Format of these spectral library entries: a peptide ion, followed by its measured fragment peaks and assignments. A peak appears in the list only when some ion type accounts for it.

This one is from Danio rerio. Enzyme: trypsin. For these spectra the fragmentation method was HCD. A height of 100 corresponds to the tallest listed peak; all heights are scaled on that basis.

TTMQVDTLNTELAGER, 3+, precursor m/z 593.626
158.093 : 5 (y1-NH3)
175.108 : 32 (a2)
175.119 : 33 (y1)
185.093 : 18 (b2-H2O)
187.145 : 8 (internal-TL-CO)
188.104 : 5 (internal-NT-CO)
189.088 : 4 (internal-DT-CO)
198.088 : 11 (internal-NT-H2O)
199.072 : 5 (internal-DT-H2O)
200.140 : 8 (internal-QV-CO)
203.103 : 40 (b2)
215.103 : 5 (internal-VD)
215.139 : 5 (internal-TL)
216.098 : 9 (internal-NT)
217.083 : 7 (internal-DT)
228.135 : 8 (internal-QV)
231.098 : 11 (internal-TE)
260.107 : 36 (internal-MQ)
316.132 : 11 (b3-H2O)
343.162 : 6 (internal-QVD)
344.159 : 8 (y3-NH3)
359.175 : 5 (internal-MQV)
361.155 : 7 (internal-TMQ)
361.184 : 43 (y3)
415.194 : 8 (y4-NH3)
432.221 : 85 (y4)
436.219 : 6 (y8-H2O^2+)
462.203 : 17 (b4)
474.202 : 5 (internal-MQVD)
545.306 : 100 (y5)
561.271 : 10 (b5)
656.342 : 5 (y6-H2O)
674.349 : 48 (y6)
676.294 : 7 (b6)
759.334 : 9 (b7-H2O)
775.397 : 45 (y7)
871.429 : 27 (y8-H2O)
872.420 : 31 (b8-H2O)
889.440 : 51 (y8)
984.514 : 6 (y9-H2O)
985.503 : 7 (y9-NH3)
1086.555 : 5 (y10-NH3)
1200.585 : 6 (y11-H2O)
1201.583 : 9 (y11-NH3)
1218.594 : 5 (y11)
Confidence in the match: 99%